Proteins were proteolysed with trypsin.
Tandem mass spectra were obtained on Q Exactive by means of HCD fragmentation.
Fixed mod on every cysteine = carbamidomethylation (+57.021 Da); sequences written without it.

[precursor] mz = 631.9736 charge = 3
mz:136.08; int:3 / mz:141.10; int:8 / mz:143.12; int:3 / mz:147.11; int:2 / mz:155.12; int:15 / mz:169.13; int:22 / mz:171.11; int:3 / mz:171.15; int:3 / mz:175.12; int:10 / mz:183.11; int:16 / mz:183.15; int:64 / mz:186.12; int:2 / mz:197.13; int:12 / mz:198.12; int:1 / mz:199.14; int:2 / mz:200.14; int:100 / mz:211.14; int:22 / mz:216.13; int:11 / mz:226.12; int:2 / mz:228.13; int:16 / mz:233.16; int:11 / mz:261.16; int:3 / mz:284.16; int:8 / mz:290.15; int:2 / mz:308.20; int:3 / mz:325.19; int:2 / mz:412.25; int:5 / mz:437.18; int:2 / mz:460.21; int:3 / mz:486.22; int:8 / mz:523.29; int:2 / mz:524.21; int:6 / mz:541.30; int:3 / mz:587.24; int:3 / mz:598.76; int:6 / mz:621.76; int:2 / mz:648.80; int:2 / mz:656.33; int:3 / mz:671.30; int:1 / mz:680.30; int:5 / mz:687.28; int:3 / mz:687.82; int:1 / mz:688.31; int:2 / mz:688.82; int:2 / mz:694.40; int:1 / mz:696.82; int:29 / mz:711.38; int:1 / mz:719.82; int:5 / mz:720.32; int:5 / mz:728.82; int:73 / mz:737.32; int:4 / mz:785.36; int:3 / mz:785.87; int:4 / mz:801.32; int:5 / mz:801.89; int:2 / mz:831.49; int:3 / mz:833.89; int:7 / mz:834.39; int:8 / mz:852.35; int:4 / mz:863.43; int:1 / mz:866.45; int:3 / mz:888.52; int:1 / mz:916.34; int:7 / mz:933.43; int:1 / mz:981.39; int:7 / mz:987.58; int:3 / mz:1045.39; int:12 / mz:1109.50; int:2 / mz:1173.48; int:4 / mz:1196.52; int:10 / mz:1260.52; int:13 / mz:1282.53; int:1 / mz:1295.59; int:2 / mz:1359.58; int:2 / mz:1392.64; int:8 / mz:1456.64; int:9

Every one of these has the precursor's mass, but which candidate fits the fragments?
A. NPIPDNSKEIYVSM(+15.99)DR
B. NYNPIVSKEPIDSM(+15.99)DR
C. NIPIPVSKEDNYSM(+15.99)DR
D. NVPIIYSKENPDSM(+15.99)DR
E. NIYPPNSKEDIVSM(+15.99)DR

C, that is, NIPIPVSKEDNYSM(+15.99)DR. Series b and y, matched ions: 7 for A, 4 for B, 19 for C, 4 for D and 6 for E.

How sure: 0.99
Peak identities:
175.12	y1 +R
290.15	y2 +D
437.18	y3 +M(+15.99)
524.21	y4 +S
687.28	y5 +Y
801.32	y6 +N
916.34	y7 +D
1045.39	y8 +E
1173.48	y9 +K
587.24	y9^2
1260.52	y10 +S
1359.58	y11 +V
680.30	y11^2
1456.64	y12 +P
728.82	y12^2
785.36	y13^2 +I
833.89	y14^2 +P
228.13	b2 +NI
325.19	b3 +P
460.21	y4-CH4SO
737.32	y6-CH4SO
852.35	y7-CH4SO
981.39	y8-CH4SO
1196.52	y10-CH4SO
621.76	y10-H2O^2
1295.59	y11-CH4SO
671.30	y11-H2O^2
1392.64	y12-CH4SO
696.82	y12-CH4SO^2
719.82	y12-H2O^2
801.89	y14-CH4SO^2
200.14	a2
169.13	internal PV-CO
183.15	internal IP-CO
197.13	internal PV
198.12	internal SK-H2O
211.14	internal IP
216.13	internal SK
284.16	internal PVS
308.20	internal PIP
412.25	internal PVSK
541.30	internal PVSKE
656.33	internal PVSKED
136.08	imm Y
720.32	y12-H2O^2 isotope
785.87	y13^2 isotope
834.39	y14^2 isotope